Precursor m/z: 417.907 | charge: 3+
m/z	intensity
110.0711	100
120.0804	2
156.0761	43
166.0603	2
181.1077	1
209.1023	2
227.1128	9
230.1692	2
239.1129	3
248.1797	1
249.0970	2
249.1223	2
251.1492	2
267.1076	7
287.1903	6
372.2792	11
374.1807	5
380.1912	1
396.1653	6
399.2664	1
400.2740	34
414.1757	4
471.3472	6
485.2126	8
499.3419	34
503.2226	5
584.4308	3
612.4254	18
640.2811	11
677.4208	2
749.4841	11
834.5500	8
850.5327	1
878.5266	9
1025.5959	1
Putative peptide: (tmt)-GIVIHEFAH
Est. probability: 99%
Mods: a TMT 6/10/11-plex tag on the N-terminus; Intensity explained: 95%; Cleavages seen: 8 of 8; Organism: Nematostella vectensis; Observed mass: 1250.699 Da; Peptide ends: one end was not made by the enzyme
Peak assignments:
- imm. H, 110.0711
- imm. F, 120.0804
- y1, 156.0761
- y2-H2O, 209.1023
- y2, 227.1128
- intact tag, 230.1692
- int(HE-CO), 239.1129
- int(HE-H2O), 249.0970
- int(IH), 251.1492
- int(HE), 267.1076
- b1, 287.1903
- a2, 372.2792
- y3, 374.1807
- int(IHE), 380.1912
- int(HEF-H2O), 396.1653
- b2, 400.2740
- int(HEF), 414.1757
- a3, 471.3472
- y4-H2O, 485.2126
- b3, 499.3419
- y4, 503.2226
- a4, 584.4308
- b4, 612.4254
- y5, 640.2811
- b5, 749.4841
- a6, 850.5327
- b6, 878.5266
- b7, 1025.5959

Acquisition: Species of origin: Nematostella vectensis. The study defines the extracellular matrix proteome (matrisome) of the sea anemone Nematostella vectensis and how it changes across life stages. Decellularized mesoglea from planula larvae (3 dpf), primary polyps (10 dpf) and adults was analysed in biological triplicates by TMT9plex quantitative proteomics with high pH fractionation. Sample details: material: decellularized mesoglea (extracellular matrix). Digest: trypsin. Mass spectrometer: Q Exactive.